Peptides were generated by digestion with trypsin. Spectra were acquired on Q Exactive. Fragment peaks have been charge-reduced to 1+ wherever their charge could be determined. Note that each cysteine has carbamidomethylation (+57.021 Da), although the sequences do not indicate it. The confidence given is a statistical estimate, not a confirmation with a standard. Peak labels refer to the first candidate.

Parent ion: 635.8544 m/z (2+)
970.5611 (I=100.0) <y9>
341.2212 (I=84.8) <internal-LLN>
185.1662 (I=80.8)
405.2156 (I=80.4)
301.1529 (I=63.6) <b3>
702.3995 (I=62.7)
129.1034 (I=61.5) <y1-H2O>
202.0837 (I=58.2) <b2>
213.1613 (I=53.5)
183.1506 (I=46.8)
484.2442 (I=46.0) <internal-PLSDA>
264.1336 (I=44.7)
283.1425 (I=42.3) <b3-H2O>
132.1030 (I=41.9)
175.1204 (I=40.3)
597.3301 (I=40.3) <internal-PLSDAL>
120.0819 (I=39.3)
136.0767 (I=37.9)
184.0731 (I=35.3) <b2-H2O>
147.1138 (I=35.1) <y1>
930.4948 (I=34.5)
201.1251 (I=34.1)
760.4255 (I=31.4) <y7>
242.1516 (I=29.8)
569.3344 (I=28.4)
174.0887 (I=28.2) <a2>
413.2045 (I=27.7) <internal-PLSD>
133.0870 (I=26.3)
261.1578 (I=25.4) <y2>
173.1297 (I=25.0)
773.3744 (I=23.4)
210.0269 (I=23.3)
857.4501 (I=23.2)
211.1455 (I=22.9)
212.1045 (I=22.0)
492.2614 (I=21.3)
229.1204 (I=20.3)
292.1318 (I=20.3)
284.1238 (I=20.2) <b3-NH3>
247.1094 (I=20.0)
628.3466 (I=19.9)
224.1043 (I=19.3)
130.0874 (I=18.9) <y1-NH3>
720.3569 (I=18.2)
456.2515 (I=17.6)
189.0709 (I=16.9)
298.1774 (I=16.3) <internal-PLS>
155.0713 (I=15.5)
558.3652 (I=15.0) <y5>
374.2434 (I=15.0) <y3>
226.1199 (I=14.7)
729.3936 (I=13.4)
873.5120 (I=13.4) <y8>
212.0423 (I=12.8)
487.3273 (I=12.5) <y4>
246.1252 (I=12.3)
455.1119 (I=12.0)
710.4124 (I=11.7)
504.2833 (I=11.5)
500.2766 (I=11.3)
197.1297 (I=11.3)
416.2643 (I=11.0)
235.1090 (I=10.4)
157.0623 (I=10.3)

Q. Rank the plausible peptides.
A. NSVPLSDALLNK
Confidence: very strong, 99%

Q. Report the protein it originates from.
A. Dual specificity protein kinase TTK (TTK, P33981), residues 75 to 86.

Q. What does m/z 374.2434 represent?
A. Peak m/z 374.2434 -> y3: the last 3 residues (LNK), charge 1+.